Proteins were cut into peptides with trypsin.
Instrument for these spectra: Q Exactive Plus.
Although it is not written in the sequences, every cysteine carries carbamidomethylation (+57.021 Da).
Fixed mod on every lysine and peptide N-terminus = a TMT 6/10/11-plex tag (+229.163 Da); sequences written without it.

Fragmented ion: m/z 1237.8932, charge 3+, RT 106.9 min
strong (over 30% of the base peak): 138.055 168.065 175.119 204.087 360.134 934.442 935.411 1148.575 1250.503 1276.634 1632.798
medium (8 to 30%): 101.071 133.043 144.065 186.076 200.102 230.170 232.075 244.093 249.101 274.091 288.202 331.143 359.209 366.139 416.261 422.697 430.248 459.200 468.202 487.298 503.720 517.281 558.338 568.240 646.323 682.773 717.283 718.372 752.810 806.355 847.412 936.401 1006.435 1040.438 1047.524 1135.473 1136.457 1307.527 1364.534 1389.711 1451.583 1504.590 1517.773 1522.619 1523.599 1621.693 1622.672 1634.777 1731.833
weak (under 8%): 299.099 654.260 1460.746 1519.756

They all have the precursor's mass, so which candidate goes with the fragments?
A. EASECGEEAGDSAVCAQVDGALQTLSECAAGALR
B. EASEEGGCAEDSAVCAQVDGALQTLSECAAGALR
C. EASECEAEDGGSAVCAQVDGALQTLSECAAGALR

Answer C: EASECEAEDGGSAVCAQVDGALQTLSECAAGALR.

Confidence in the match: confident, 99%
What each peak is: immonium Q at 101.07, immonium C(cam) at 133.04, y1 at 175.12, int AQ at 200.10, intact tag at 230.17, int CA at 232.08, int DGA at 244.09, y2 at 288.20, int AVC at 331.14, b1 at 359.21, int CAQ at 360.13, y4 at 416.26, b2 at 430.25, int VCAQ at 459.20, y5 at 487.30, b3 at 517.28, y6 at 558.34, b4 at 646.32, y7 at 718.37, b5 at 806.36, y8 at 847.41, y9 at 934.44, b6 at 935.41, b7 at 1006.44, y10 at 1047.52, b8 at 1135.47, y11 at 1148.58, b9 at 1250.50, y12 at 1276.63, b10 at 1307.53, b11 at 1364.53, y13 at 1389.71, b12 at 1451.58, y14 at 1460.75, b13-H2O at 1504.59, y15 at 1517.77, b13 at 1522.62, b14 at 1621.69, y16 at 1632.80